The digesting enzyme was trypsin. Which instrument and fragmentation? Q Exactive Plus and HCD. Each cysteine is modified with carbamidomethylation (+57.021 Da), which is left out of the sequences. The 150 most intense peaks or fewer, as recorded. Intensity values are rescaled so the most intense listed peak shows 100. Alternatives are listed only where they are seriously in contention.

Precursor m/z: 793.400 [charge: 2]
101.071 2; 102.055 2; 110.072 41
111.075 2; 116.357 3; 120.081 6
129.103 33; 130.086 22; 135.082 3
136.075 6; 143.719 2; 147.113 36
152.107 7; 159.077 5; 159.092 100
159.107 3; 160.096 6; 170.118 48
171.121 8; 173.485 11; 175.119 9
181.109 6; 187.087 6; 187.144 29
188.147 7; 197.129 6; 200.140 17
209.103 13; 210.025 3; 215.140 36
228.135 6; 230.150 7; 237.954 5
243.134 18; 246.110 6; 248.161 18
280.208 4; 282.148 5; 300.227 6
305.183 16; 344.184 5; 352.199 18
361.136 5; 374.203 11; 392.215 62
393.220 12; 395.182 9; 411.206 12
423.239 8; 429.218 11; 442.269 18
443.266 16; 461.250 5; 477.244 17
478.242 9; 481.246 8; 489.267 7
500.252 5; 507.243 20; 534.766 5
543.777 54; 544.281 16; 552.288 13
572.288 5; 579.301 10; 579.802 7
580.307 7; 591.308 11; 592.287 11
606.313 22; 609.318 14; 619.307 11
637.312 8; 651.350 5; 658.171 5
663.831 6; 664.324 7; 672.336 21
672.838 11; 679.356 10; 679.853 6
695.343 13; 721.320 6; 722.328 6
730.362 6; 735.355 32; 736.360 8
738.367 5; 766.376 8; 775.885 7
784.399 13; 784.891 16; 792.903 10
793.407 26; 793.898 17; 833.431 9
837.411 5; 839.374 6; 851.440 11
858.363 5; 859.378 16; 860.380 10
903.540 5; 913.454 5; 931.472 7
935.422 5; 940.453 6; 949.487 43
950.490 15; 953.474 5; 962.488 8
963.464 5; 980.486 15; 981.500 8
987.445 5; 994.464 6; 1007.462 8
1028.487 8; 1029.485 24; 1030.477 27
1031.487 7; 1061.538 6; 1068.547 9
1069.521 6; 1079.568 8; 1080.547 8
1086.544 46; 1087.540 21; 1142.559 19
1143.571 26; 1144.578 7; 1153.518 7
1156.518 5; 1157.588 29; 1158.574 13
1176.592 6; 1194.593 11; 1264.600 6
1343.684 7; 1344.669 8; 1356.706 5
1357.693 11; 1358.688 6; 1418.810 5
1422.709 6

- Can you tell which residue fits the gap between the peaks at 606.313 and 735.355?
  Observed 129.042, residue mass 129.043, matched to glutamate (E).

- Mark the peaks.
  - a1, 102.055
- immonium H, 110.072
- immonium H M+1, 111.075
- y1-H2O, 129.103
- y1-NH3, 130.086
- y1, 147.113
- internal-GT, 159.077
- immonium W, 159.092
- immonium W M+1, 160.096
- internal-AH-CO, 181.109
- internal-AH, 209.103
- a2, 215.140
- y2-H2O, 230.150
- b2, 243.134
- internal-SGT, 246.110
- y2, 248.161
- y3, 305.183
- internal-K[hydroxyisobutyryl]E, 344.184
- internal-HK[hydroxyisobutyryl], 352.199
- internal-DSGT, 361.136
- y4-H2O, 374.203
- y4, 392.215
- y4 M+1, 393.220
- internal-WAH, 395.182
- b3-H2O, 411.206
- internal-AHK[hydroxyisobutyryl], 423.239
- b3, 429.218
- internal-HK[hydroxyisobutyryl]E, 481.246
- b4, 500.252
- y5, 507.243
- y9++, 543.777
- y9++ M+1, 544.281
- y10++, 579.301
- y10++ M+1, 579.802
- internal-HK[hydroxyisobutyryl]EV, 580.307
- y6, 606.313
- a5, 609.318
- b5-H2O, 619.307
- b5, 637.312
- y11++, 672.336
- y11++ M+1, 672.838
- y7, 735.355
- y7 M+1, 736.360
- prec-H2O++, 784.399
- prec-NH3++, 784.891
- b6-H2O, 833.431
- b6, 851.440
- y8-H2O, 931.472
- y8, 949.487
- y8 M+1, 950.490
- b7-NH3, 963.464
- b7, 980.486
- b8-H2O, 1061.538
- y9-NH3, 1069.521
- y9, 1086.544
- y9 M+1, 1087.540
- y10, 1157.588
- b9, 1194.593
- b10-NH3, 1264.600

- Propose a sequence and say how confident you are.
  ELWAHK[hydroxyisobutyryl]EVDSGTK (90%)

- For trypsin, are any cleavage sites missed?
  No site was missed.